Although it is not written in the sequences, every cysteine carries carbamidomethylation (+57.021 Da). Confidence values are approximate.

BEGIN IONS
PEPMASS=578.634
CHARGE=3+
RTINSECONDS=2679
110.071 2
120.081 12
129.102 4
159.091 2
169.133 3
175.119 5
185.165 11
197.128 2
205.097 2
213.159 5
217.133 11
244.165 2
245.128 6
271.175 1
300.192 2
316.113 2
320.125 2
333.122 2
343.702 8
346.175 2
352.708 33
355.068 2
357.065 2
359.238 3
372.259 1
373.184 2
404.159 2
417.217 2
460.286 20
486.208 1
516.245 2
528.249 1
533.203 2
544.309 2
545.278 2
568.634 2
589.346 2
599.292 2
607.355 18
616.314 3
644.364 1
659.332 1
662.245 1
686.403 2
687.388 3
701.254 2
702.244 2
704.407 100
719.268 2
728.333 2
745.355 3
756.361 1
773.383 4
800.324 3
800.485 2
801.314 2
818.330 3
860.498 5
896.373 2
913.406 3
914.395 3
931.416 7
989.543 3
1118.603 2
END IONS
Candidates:
* VISMNAEEGVPFTAIR 0.99
Monoisotopic mass: 1732.8818 Da
Neutral mass: 1732.880 Da
Stretches of unproven order: V1-I2, M4-N5, A14-I15
Fragment matches: imm F = 120.081 | internal-VP-28 = 169.133 | y(1) = 175.119 | a(2) = 185.165 | internal-VP = 197.128 | b(2) = 213.159 | internal-PF-28 = 217.133 | internal-PF = 245.128 | y(2)-17 = 271.175 | b(3) = 300.192 | internal-EEG = 316.113 | internal-SMN = 333.122 | y(6)-18^2+ = 343.702 | internal-PFT = 346.175 | y(6)^2+ = 352.708 | y(3) = 359.238 | internal-SMNA = 404.159 | y(4) = 460.286 | b(5)-17 = 528.249 | b(5) = 545.278 | y(5)-18 = 589.346 | b(6)-17 = 599.292 | y(5) = 607.355 | b(6) = 616.314 | y(6)-18 = 686.403 | y(6)-17 = 687.388 | y(6) = 704.407 | b(7)-17 = 728.333 | b(7) = 745.355 | y(8) = 860.498 | b(9)-18 = 913.406 | b(9)-17 = 914.395 | b(9) = 931.416 | y(9) = 989.543

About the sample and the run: The biological material was derived from Homo sapiens. Digestion: trypsin. Fragmentation by HCD.